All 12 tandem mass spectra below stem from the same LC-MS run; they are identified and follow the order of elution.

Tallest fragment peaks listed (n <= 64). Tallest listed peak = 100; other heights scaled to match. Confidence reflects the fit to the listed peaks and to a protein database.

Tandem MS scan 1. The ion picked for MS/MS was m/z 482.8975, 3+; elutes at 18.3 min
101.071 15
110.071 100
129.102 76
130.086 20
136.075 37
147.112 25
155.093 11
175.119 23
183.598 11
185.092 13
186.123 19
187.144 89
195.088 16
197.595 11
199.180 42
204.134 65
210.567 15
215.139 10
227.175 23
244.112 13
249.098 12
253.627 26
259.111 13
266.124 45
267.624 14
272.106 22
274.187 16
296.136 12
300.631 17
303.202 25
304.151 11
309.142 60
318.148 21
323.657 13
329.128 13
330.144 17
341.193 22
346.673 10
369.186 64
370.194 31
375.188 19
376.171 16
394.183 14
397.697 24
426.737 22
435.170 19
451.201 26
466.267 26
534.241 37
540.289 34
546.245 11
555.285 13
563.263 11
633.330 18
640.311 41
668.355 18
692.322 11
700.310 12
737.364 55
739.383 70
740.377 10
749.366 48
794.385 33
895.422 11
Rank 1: HQQGTTGPC[+71.0371]YVGK
ID confidence: probable
Neutral mass: 1445.671 Da
Fragment ions:
* 110.071 = imm H
* 129.102 = y1-H2O
* 204.134 = y2
* 369.186 = y6^2
* 737.364 = y6
* 266.124 = b2
* 640.311 = y5
* 136.075 = imm Y
* 534.241 = b5-H2O
* 794.385 = y7
* 466.267 = y4
* 451.201 = b4
* 303.202 = y3
* 147.112 = y1
* 397.697 = y7^2
* 272.106 = int PC[+71.0371]
* 318.148 = b6-H2O^2
* 130.086 = y1-NH3
* 186.123 = y2-H2O
* 435.170 = int PC[+71.0371]Y
* 376.171 = b3-H2O
* 101.071 = imm Q
* 394.183 = b3
* 267.624 = b5-H2O^2
* 329.128 = int GPC[+71.0371]
* 244.112 = int PC[+71.0371]-CO
* 249.098 = b2-NH3
* 197.595 = b3^2

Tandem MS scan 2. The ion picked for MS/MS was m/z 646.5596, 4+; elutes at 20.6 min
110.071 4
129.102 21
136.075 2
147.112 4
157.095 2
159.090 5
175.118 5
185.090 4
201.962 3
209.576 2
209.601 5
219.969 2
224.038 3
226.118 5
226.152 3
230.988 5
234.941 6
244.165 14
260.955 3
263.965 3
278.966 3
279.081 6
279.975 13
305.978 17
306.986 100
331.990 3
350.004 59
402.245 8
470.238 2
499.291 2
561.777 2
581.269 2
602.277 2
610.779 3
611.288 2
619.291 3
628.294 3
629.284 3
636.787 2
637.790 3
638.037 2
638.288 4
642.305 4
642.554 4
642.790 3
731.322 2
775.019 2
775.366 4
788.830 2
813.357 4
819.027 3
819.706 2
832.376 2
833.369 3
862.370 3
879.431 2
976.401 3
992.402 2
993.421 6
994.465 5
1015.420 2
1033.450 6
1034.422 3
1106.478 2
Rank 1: KDVRPPAGWDDANKGNSSDNGGTPK
ID confidence: probable
Molecular formula: C107H167N35O40; Precursor error: -0.6 ppm; Cleavages seen: 13 of 24; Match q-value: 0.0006; Neutral mass: 2582.209 Da
Fragment ions:
* 129.102 = y1-H2O
* 244.165 = y2
* 1033.450 = y11
* 159.090 = imm W
* 226.118 = b2-H2O
* 642.554 = parent-NH3^4 M+1
* 147.112 = y1
* 642.305 = parent-NH3^4
* 775.366 = y8
* 638.288 = y13^2
* 610.779 = b11-NH3^2
* 819.027 = y24^3
* 629.284 = y13-H2O^2
* 1034.422 = y21-NH3^2
* 862.370 = y9
* 976.401 = y10
* 619.291 = b11^2
* 226.152 = y2-H2O
* 731.322 = y15^2
* 581.269 = y12^2
* 1015.420 = y11-H2O
* 561.777 = b10^2
* 499.291 = b4
* 788.830 = y16^2

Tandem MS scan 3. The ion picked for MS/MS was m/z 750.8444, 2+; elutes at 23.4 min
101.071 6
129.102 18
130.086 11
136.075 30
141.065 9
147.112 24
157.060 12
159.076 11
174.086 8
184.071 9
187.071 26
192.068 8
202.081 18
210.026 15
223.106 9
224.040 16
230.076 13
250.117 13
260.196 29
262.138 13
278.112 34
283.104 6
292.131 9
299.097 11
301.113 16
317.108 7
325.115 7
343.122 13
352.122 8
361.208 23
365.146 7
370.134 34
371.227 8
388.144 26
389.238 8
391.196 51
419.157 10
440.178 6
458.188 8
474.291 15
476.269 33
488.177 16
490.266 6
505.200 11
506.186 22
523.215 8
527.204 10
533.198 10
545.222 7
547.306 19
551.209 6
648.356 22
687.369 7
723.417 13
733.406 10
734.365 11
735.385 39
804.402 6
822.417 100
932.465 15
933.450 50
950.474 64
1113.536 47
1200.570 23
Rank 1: ADNSYQSSTASELK
ID confidence: confident
Molecular formula: C61H97N17O27; Precursor error: +0.2 ppm; Cleavages seen: 12 of 13; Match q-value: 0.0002; Neutral mass: 1499.674 Da
Fragment ions:
* 822.417 = y8
* 950.474 = y9
* 933.450 = y9-NH3
* 1113.536 = y10
* 735.385 = y7
* 370.134 = b4-H2O
* 476.269 = y4
* 136.075 = imm Y
* 260.196 = y2
* 187.071 = b2
* 388.144 = b4
* 147.112 = y1
* 1200.570 = y11
* 648.356 = y6
* 547.306 = y5
* 129.102 = y1-H2O
* 202.081 = int NS
* 301.113 = b3
* 932.465 = y9-H2O
* 230.076 = int DN
* 299.097 = int DNS-H2O
* 159.076 = a2
* 130.086 = y1-NH3
* 533.198 = b5-H2O
* 184.071 = int NS-H2O
* 174.086 = int NS-CO
* 371.227 = y3-H2O
* 523.215 = a5
* 389.238 = y3
* 317.108 = int DNS
* 365.146 = int NSY
* 101.071 = imm Q
* 283.104 = b3-H2O
* 804.402 = y8-H2O
* 551.209 = b5

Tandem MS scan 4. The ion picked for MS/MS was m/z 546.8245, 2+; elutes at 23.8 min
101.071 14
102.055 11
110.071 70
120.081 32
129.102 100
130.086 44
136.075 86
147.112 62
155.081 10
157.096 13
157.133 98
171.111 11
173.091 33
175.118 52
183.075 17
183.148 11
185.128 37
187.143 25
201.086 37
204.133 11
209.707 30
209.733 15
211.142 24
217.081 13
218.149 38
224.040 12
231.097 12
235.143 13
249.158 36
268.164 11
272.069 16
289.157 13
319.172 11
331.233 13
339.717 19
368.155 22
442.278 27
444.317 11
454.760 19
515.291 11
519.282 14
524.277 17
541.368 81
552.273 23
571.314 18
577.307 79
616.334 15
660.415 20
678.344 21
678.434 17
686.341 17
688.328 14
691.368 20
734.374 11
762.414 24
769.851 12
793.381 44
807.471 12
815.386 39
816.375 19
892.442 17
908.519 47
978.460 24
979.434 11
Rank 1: ALTEHPLIAK
ID confidence: confident
Molecular formula: C50H85N13O14; Precursor error: +0.5 ppm; Cleavages seen: 8 of 9; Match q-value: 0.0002; Neutral mass: 1091.634 Da
Fragment ions:
* 129.102 = y1-H2O
* 157.133 = a2
* 541.368 = y5
* 110.071 = imm H
* 147.112 = y1
* 908.519 = y8
* 130.086 = y1-NH3
* 218.149 = y2
* 185.128 = b2
* 762.414 = b7
* 552.273 = b5
* 368.155 = int TEH
* 454.760 = y8^2
* 339.717 = y6^2
* 678.434 = y6
* 331.233 = y3
* 807.471 = y7
* 102.055 = imm E
* 444.317 = y4
* 268.164 = b3-H2O

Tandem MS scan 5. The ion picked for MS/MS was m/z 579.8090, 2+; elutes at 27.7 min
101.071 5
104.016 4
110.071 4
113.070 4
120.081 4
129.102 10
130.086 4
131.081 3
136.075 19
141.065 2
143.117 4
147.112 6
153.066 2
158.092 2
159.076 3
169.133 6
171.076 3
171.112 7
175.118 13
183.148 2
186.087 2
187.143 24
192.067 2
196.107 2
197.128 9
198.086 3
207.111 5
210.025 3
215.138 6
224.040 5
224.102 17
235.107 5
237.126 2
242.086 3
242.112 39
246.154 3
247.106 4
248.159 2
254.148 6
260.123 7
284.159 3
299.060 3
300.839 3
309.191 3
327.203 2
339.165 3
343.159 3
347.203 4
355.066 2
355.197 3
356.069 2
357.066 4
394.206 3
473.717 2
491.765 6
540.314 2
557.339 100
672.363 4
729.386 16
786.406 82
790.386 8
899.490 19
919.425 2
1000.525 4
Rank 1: ASTLGGDPITAR
ID confidence: confident
Molecular formula: C48H83N15O18; Precursor error: -0.5 ppm; Cleavages seen: 9 of 11; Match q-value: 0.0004; Neutral mass: 1157.603 Da
Fragment ions:
* 557.339 = y5
* 786.406 = y8
* 242.112 = b3-H2O
* 187.143 = int TL-CO
* 899.490 = y9
* 729.386 = y7
* 175.118 = y1
* 197.128 = int TL-H2O
* 260.123 = b3
* 171.112 = int LG
* 215.138 = int TL
* 491.765 = y10-H2O^2
* 143.117 = int LG-CO
* 672.363 = y6
* 347.203 = y3
* 131.081 = a2
* 246.154 = y2
* 343.159 = int LGGD
* 355.197 = b4-H2O
* 159.076 = b2
* 141.065 = b2-H2O
* 540.314 = y5-NH3
* 158.092 = y1-NH3

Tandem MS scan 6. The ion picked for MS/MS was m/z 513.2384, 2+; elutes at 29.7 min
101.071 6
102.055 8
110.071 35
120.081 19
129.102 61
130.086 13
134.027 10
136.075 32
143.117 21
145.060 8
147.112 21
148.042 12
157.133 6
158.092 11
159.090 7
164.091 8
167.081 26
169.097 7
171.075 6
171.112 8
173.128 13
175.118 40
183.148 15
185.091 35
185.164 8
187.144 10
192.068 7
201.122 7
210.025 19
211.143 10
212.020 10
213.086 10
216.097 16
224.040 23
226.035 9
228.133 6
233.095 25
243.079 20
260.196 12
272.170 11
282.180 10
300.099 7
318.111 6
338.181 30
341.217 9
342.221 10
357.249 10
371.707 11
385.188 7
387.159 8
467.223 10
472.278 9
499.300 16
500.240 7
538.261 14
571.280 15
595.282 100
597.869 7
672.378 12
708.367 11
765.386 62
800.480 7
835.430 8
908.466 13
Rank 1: EMGLGAEYR
ID confidence: confident
Molecular formula: C43H68N12O15S; Precursor error: -2.5 ppm; Cleavages seen: 7 of 8; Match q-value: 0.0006; Neutral mass: 1024.462 Da
Fragment ions:
* 595.282 = y5
* 765.386 = y7
* 175.118 = y1
* 136.075 = imm Y
* 338.181 = y2
* 233.095 = a2
* 243.079 = b2-H2O
* 538.261 = y4
* 158.092 = y1-NH3
* 708.367 = y6
* 467.223 = y3
* 102.055 = a1
* 300.099 = b3-H2O
* 318.111 = b3
* 228.133 = int GLG

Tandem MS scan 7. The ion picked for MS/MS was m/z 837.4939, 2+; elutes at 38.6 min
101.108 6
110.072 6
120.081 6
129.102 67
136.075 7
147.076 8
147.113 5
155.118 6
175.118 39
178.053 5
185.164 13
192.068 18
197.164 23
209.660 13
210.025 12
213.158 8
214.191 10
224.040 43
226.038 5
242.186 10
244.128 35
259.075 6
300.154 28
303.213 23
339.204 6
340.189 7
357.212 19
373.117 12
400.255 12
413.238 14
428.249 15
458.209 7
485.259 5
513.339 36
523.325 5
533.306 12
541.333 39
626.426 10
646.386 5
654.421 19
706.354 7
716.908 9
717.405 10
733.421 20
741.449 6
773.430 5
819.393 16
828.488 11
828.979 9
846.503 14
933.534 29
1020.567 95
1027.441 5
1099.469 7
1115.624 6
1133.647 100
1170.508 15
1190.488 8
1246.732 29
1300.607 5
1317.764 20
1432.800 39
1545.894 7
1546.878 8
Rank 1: KIDAIISSLSITEKR
ID confidence: confident
Molecular formula: C73H132N20O24; Precursor error: +0.5 ppm; Cleavages seen: 13 of 14; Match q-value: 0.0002; Neutral mass: 1672.973 Da
Fragment ions:
* 1133.647 = y10
* 1020.567 = y9
* 175.118 = y1
* 1432.800 = y13
* 541.333 = b5
* 513.339 = a5
* 933.534 = y8
* 1246.732 = y11
* 300.154 = int IDA
* 303.213 = y2
* 1317.764 = y12
* 733.421 = y6
* 357.212 = b3
* 654.421 = b6
* 428.249 = b4
* 413.238 = int IDAI
* 846.503 = y7
* 400.255 = a4
* 533.306 = y4
* 828.488 = b8
* 717.405 = y13^2 M+1
* 214.191 = a2
* 626.426 = a6
* 242.186 = b2
* 828.979 = parent-NH3^2
* 716.908 = y13^2
* 1545.894 = y14
* 340.189 = b3-NH3
* 339.204 = b3-H2O
* 741.449 = b7
* 101.108 = a1
* 646.386 = y5
* 523.325 = b5-H2O

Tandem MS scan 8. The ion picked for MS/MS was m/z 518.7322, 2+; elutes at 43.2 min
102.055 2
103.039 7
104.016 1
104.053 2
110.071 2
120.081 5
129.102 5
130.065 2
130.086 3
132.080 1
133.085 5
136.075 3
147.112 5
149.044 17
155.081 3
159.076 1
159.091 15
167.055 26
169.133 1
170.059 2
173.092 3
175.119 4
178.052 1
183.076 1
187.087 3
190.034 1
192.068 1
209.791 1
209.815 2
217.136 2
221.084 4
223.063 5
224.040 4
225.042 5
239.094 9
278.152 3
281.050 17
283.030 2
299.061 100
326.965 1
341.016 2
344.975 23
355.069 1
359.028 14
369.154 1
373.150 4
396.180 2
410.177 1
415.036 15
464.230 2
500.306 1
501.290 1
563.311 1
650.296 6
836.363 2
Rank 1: EAWGEWMK
ID confidence: probable
Molecular formula: C48H65N11O13S; Precursor error: +1.4 ppm; Cleavages seen: 4 of 7; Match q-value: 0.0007; Neutral mass: 1035.450 Da
Fragment ions:
* 159.091 = imm W
* 650.296 = y5
* 147.112 = y1
* 129.102 = y1-H2O
* 130.086 = y1-NH3
* 278.152 = y2
* 173.092 = a2
* 464.230 = y3
* 102.055 = a1
* 104.053 = imm M
* 410.177 = y6-NH3^2
* 369.154 = b3-H2O
* 183.076 = b2-H2O

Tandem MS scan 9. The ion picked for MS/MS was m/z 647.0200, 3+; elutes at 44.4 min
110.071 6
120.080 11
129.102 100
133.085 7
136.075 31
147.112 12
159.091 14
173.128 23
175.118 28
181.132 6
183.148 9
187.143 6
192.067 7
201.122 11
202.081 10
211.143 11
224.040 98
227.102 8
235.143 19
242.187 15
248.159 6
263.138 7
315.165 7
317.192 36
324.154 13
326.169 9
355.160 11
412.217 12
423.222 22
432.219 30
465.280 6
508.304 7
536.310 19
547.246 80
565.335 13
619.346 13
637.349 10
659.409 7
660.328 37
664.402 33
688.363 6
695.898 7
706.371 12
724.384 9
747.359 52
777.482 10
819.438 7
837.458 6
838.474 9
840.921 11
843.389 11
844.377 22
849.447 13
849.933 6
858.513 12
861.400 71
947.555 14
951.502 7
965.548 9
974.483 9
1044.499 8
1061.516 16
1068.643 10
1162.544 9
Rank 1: KIPPEVLTSLNSIDDAAR
ID confidence: confident
Molecular formula: C84H143N23O29; Precursor error: -2.1 ppm; Cleavages seen: 13 of 17; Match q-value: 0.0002; Neutral mass: 1938.038 Da
Fragment ions:
* 547.246 = y5
* 861.400 = y8
* 747.359 = y7
* 660.328 = y6
* 317.192 = y3
* 664.402 = b6
* 432.219 = y4
* 175.118 = y1
* 173.128 = int SL-CO
* 844.377 = y8-NH3
* 423.222 = int PPEV
* 536.310 = int PPEVL
* 1061.516 = y10
* 242.187 = b2
* 947.555 = b9-H2O
* 324.154 = int PPE
* 565.335 = b5
* 849.447 = y16^2
* 201.122 = int SL
* 840.921 = y16-NH3^2
* 843.389 = y8-H2O
* 211.143 = int IP
* 777.482 = b7
* 202.081 = int NS
* 637.349 = int PPEVLT
* 965.548 = b9
* 974.483 = y9
* 183.148 = int IP-CO
* 326.169 = int PEV
* 1044.499 = y10-NH3
* 227.102 = int PE
* 315.165 = int SLN

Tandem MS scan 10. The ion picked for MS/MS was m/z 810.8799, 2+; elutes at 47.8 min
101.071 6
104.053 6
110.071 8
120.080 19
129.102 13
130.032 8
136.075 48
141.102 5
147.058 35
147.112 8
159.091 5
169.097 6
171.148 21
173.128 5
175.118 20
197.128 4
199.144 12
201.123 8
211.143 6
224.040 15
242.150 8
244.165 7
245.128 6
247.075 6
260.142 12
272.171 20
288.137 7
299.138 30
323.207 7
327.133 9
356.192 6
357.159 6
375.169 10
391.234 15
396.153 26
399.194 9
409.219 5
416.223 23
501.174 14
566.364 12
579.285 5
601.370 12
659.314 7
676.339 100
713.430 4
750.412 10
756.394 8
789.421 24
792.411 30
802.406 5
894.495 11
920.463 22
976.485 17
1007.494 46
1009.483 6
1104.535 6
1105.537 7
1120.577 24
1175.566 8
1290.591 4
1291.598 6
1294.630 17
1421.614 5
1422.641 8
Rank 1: YYC[+71.0371]LSMLPYPSGR
ID confidence: probable
Neutral mass: 1619.745 Da
Fragment ions:
* 676.339 = y6
* 136.075 = imm Y
* 1007.494 = y9
* 299.138 = a2
* 1120.577 = y10
* 789.421 = y7
* 416.223 = y4
* 920.463 = y8
* 175.118 = y1
* 1294.630 = y11
* 501.174 = b3
* 260.142 = int C[+71.0371]L-CO
* 375.169 = int C[+71.0371]LS
* 399.194 = y4-NH3
* 327.133 = b2
* 201.123 = int LS
* 659.314 = y6-NH3
* 288.137 = int C[+71.0371]L
* 211.143 = int LP
* 104.053 = imm M
* 357.159 = int C[+71.0371]LS-H2O
* 173.128 = int LS-CO
* 579.285 = y5

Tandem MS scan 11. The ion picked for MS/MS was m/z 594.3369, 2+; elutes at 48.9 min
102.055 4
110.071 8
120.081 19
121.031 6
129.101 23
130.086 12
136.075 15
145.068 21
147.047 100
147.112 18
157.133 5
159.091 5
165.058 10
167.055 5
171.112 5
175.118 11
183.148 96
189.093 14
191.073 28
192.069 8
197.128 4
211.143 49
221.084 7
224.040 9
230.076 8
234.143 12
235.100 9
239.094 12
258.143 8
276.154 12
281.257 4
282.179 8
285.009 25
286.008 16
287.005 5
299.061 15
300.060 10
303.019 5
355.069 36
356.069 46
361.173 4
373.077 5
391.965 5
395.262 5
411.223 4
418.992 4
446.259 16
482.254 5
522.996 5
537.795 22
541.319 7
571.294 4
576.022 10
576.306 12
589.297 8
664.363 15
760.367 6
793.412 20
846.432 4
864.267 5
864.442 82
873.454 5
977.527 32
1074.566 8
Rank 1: LPIAEAFGLEK
ID confidence: confident
Molecular formula: C56H90N12O16; Precursor error: -0.4 ppm; Cleavages seen: 8 of 10; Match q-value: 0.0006; Neutral mass: 1186.659 Da
Fragment ions:
* 183.148 = a2
* 864.442 = y8
* 211.143 = b2
* 977.527 = y9
* 129.101 = y1-H2O
* 537.795 = y10^2
* 793.412 = y7
* 120.081 = imm F
* 147.112 = y1
* 446.259 = y4
* 664.363 = y6
* 130.086 = y1-NH3
* 576.306 = y5-NH3
* 276.154 = y2
* 282.179 = int PIA
* 258.143 = y2-H2O
* 171.112 = int GL
* 395.262 = b4
* 411.223 = int PIAE
* 102.055 = imm E
* 846.432 = y8-H2O

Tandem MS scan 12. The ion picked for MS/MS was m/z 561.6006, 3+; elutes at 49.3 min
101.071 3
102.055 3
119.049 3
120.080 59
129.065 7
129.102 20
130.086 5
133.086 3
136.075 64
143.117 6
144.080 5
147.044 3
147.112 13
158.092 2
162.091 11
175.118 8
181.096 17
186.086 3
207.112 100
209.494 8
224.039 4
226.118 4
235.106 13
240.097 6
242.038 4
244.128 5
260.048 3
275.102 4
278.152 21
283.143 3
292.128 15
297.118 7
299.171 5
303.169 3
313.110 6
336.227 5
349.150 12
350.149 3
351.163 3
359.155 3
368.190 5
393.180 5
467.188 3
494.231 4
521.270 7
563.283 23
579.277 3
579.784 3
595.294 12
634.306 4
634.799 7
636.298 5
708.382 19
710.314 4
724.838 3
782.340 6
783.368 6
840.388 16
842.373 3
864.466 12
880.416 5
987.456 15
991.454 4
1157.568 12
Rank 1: SFYQGLFGFDKDMK
ID confidence: confident
Molecular formula: C79H111N17O22S; Precursor error: -0.6 ppm; Cleavages seen: 10 of 13; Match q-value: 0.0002; Neutral mass: 1681.780 Da
Fragment ions:
* 207.112 = a2
* 136.075 = imm Y
* 120.080 = imm F
* 278.152 = y2
* 129.102 = y1-H2O
* 840.388 = y7
* 987.456 = y8
* 292.128 = int YQ
* 235.106 = b2
* 147.112 = y1
* 349.150 = int YQG
* 1157.568 = y10
* 521.270 = y4
* 634.799 = y11-NH3^2
* 783.368 = y6
* 130.086 = y1-NH3
* 636.298 = y5
* 244.128 = int DK
* 299.171 = int QGL
* 393.180 = y3
* 494.231 = y8^2
* 634.306 = y11-H2O^2
* 101.071 = imm Q
* 724.838 = y12^2
* 186.086 = int QG
* 579.784 = y10^2 M+1
* 579.277 = y10^2
* 467.188 = int FGFD
* 359.155 = int DKD
* 158.092 = int QG-CO

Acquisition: The peptides come from proteins digested with trypsin. Measured on Q Exactive HF.